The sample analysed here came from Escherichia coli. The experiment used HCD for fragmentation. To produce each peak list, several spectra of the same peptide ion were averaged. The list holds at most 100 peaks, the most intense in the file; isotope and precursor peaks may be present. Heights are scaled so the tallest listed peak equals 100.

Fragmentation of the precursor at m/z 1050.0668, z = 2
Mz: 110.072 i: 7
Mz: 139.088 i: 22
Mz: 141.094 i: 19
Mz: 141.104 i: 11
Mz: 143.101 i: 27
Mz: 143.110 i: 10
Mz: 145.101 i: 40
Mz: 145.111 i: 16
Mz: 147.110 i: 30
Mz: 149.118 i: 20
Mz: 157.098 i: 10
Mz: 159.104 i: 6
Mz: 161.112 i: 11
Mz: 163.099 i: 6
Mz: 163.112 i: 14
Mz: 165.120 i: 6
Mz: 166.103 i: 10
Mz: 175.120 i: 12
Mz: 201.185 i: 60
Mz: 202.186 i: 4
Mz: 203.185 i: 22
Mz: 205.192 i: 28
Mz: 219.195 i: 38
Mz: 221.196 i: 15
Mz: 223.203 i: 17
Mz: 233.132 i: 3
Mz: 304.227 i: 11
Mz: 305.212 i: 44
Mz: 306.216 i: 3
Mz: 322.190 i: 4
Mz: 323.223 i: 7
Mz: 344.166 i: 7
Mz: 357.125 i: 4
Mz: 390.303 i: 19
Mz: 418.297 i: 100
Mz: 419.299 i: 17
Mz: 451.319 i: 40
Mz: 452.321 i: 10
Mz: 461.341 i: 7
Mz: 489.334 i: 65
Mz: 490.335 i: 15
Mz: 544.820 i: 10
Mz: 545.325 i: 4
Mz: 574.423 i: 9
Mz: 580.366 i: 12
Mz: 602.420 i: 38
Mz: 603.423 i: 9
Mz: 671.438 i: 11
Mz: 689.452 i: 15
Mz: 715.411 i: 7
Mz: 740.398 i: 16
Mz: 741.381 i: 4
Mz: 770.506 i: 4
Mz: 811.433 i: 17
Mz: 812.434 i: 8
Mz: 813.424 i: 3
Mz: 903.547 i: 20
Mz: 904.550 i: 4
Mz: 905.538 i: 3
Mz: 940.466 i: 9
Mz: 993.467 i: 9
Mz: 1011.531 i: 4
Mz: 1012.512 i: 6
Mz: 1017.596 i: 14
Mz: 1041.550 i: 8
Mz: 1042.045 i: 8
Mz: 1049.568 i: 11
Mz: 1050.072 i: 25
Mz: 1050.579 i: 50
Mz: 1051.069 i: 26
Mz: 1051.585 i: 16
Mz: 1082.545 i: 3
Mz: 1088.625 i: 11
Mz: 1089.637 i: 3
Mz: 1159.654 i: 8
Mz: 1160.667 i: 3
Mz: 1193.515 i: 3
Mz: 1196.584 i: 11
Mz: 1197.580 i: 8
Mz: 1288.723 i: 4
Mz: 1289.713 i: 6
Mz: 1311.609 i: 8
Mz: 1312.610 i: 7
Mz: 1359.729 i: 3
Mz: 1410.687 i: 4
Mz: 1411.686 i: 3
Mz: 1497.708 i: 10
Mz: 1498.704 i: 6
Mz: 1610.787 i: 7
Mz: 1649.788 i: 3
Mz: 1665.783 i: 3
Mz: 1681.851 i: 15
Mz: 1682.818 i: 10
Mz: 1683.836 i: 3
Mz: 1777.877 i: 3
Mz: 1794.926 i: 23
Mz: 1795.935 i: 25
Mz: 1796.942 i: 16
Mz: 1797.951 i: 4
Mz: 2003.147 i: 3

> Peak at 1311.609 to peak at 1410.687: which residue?
gap=99.078; residue=valine (V); residue mass=99.068

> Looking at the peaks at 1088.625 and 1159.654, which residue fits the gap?
A residue mass of 71.037, that of alanine (A), matches the observed gap of 71.029.

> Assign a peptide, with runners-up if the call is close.
(+304.21)-IALSVDNAAEAC(+57.02)EK(+304.21) (0.99)

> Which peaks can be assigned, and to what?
[(451.319, "y1"), (580.366, "y2"), (740.398, "y3"), (811.433, "y4"), (940.466, "y5"), (1011.531, "y6"), (1082.545, "y7"), (1196.584, "y8"), (1311.609, "y9"), (1410.687, "y10"), (1497.708, "y11"), (1610.787, "y12"), (1681.851, "y13"), (418.297, "b1"), (489.334, "b2"), (602.420, "b3"), (689.452, "b4"), (903.547, "b6"), (1017.596, "b7"), (1088.625, "b8"), (1159.654, "b9"), (1288.723, "b10"), (1359.729, "b11"), (993.467, "y6-H2O"), (671.438, "b4-H2O"), (770.506, "b5-H2O"), (390.303, "a1"), (461.341, "a2"), (574.423, "a3"), (1041.550, "parent-NH3++"), (1050.072, "parent++"), (305.212, "whole tag"), (306.216, "whole tag iso1"), (419.299, "b1 iso1"), (452.321, "y1 iso1"), (490.335, "b2 iso1"), (603.423, "b3 iso1"), (812.434, "y4 iso1"), (813.424, "y4 iso2"), (904.550, "b6 iso1"), (905.538, "b6 iso2"), (1042.045, "parent-NH3++ iso1"), (1050.579, "parent++ iso1"), (1051.069, "parent++ iso2"), (1051.585, "parent++ iso3"), (1089.637, "b8 iso1"), (1160.667, "b9 iso1"), (1197.580, "y8 iso1"), (1289.713, "b10 iso1"), (1312.610, "y9 iso1"), (1411.686, "y10 iso1"), (1498.704, "y11 iso1")]

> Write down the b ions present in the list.
b1, b2, b3, b4, b6, b7, b8, b9, b10 and b11.

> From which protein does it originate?
Lactoylglutathione lyase (gloA, P0AC81), residues 75 to 88.

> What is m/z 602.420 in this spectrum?
That peak, m/z 602.420, is b3: the first 3 residues (IAL), charge 1+.

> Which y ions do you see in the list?
y1, y2, y3, y4, y5, y6, y7, y8, y9, y10, y11, y12 and y13.